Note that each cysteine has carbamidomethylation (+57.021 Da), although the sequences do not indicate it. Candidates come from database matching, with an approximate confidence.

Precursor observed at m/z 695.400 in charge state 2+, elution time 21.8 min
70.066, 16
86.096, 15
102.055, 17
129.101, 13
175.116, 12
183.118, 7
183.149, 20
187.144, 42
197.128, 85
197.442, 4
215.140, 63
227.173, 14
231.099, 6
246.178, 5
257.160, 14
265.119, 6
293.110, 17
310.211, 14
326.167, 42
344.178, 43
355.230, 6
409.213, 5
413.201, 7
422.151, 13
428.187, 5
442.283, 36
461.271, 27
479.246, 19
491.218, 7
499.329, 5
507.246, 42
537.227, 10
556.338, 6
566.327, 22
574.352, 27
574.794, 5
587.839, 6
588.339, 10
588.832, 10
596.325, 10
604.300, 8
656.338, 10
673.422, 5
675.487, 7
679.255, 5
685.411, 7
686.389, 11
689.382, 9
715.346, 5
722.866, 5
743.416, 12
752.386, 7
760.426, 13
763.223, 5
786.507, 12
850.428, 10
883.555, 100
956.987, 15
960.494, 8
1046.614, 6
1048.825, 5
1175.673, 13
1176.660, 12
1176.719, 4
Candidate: LTEYPLVINTVK
Match confidence: 99%
Modifications: none; Monoisotopic mass: 1388.7915 Da; Matched intensity: 66%; Cleavages seen: 8 of 11; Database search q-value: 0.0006; Protein: Dpy-19 like 2 (DPY19L2, A0A3Q2GVU4); Location: 192-203; Observed mass: 1388.785 Da
Assignments:
imm P 70.066
imm L/I 86.096
imm E 102.055
y1-H2O 129.101
a2 187.144
b2-H2O 197.128
b2 215.140
y2 246.178
PLV internal 310.211
b3-H2O 326.167
b3 344.178
y8++ 442.283
y4 461.271
a4 479.246
b4 507.246
y5-H2O 556.338
y5 574.352
y10++ 588.339
b5 604.300
y6 673.422
prec-H2O++ 686.389
y7 786.507
y8 883.555
y9 1046.614
y10 1175.673

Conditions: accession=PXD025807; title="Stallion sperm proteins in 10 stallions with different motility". Sample species: Equus caballus. Recorded for this sample: material: spermatozoa; method: reversed-phase UHPLC, positive ESI, Q-TOF, auto MS/MS, label-free. Protease used: trypsin. Fragmentation type: CID.